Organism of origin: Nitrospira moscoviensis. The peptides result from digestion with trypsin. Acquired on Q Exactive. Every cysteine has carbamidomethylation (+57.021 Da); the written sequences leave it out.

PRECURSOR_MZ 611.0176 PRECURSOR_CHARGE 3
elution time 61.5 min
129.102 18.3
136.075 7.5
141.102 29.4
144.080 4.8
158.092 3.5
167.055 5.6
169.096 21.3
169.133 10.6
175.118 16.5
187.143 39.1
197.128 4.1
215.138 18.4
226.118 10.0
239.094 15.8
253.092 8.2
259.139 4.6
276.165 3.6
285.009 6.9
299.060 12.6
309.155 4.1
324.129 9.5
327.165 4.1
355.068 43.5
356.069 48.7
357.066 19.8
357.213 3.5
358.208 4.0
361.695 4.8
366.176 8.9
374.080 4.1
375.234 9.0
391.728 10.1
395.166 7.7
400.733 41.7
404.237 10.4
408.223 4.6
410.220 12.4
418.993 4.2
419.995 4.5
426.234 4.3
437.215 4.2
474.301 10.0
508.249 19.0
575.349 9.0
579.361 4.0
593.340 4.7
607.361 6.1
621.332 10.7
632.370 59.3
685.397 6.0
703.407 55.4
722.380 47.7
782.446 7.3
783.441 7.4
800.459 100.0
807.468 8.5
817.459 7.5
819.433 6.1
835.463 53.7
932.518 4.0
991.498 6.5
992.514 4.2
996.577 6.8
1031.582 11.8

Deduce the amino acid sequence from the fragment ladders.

Precursor at m/z 611.0176 and 3+, hence neutral mass 1830.031 Da.

y series from the C-terminal end, starting value H2O + H+ (19.018):
y1 175.118: +156.100 = R
y2 276.165: +101.047 = T
y3 375.234: +99.069 = V
y4 474.301: +99.067 = V
y5 575.349: +101.048 = T
y6 632.370: +57.021 = G
y7 703.407: +71.037 = A
y8 800.459: +97.052 = P
y10 996.577: +196.118 = possibly P + V
Remainder from the last y ion to MH+: 834.46 = a gap of unknown composition

Reading from the N-terminal end, the b series starts at a proton (1.007):
b2 215.138: +214.131 = possibly L/I + T
b(n) 722.380: +507.242 = a gap of unknown composition
b(n) 835.463: +113.083 = L/I
b(n) 932.518: +97.055 = P
b(n) 1031.582: +99.064 = V

Sequence with mass gaps: [gap 214.131][gap 507.242]LPVPAGTVVTR. L is written for L/I.

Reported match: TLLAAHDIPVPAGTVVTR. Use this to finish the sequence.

Gap 214.131 -> TL (214.132)
Gap 507.242 -> LAAHD (507.244)
Calculated mass 1830.036 Da; observed 1830.031 Da.

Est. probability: 99%
Interpreted peaks: y8 800.459; y6 632.370; y7 703.407; b8 835.463; b7 722.380; y8²⁺ 400.733; a2 187.143; internal PA-CO 141.102; internal PA 169.096; b2 215.138; y1 175.118; b10 1031.582; y8-H2O²⁺ 391.728; y4 474.301; internal PAG 226.118; internal AHD 324.129; y3 375.234; y5 575.349; internal HDI 366.176; a8 807.468; internal HD 253.092; internal AAHD 395.166; b8-H2O 817.459; y8-H2O 782.446; y10 996.577; y7-H2O 685.397; b7²⁺ 361.695; y2-NH3 259.139; internal PAGTV 426.234; internal AHDI 437.215; internal PAGT 327.165; b2-H2O 197.128; y3-NH3 358.208; b9 932.518; y2 276.165; y1-NH3 158.092; internal GTVV 357.213